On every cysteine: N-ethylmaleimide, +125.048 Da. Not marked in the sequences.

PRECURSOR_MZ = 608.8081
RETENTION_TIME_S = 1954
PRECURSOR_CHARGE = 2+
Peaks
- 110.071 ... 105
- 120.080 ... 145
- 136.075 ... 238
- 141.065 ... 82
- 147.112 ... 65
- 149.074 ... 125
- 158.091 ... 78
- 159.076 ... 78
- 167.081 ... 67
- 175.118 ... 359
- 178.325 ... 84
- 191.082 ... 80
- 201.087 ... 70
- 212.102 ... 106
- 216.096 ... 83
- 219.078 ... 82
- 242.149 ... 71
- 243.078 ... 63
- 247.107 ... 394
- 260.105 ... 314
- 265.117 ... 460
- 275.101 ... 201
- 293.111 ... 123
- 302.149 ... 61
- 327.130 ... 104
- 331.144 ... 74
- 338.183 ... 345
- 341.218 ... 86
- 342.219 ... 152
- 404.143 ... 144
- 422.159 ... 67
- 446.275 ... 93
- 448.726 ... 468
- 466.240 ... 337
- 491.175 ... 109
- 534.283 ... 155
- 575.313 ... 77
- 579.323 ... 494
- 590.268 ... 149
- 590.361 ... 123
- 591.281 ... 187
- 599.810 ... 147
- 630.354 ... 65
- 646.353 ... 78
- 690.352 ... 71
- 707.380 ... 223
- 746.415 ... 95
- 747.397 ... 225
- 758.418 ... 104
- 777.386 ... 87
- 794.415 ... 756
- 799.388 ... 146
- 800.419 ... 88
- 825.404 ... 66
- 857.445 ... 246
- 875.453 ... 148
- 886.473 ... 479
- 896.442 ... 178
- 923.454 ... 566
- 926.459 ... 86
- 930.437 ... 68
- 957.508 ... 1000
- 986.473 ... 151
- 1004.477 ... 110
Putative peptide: MQAGAQNELVR - 0.98
PTMs: none; Molecular formula: C49H85N17O17S; Precursor mass error: -1.1 ppm; From protein: BY PROTMAP: gi|472581858|gb|EMS19573.1| cytochrome b mrna processing protein, CBP4 [Rhodosporidium toruloides NP11] gi|647402597|emb|CDR48830.1| RHTO0S20e02300g1_1 [Rhodosporidium toruloides] (FGENESH: predicted gene_15.98, A0A0K3CUK6); Taxon: Rhodotorula toruloides; Measured neutral mass: 1215.602 Da; Order taken from the database: M1-Q2, G4-A5, N7-V10
Peak annotations: 158.091 = y1-17 | 175.118 = y1 | 243.078 = b2-17 | 260.105 = b2 | 331.144 = b3 | 534.283 = y10-18^2+ | 630.354 = y5 | 758.418 = y6 | 886.473 = y8 | 957.508 = y9

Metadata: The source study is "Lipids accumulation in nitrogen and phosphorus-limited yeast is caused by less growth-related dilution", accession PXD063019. Species listed for the study: Yarrowia lipolytica and Rhodotorula toruloides. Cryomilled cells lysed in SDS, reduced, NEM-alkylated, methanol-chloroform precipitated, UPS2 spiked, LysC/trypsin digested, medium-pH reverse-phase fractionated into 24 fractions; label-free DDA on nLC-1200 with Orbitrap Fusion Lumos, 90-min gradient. The sample: strain: IFO0880; material: cells; method: label-free data-dependent acquisition, Orbitrap Fusion Lumos. Enzymatic digestion was performed using trypsin. Fragment ions were generated by HCD.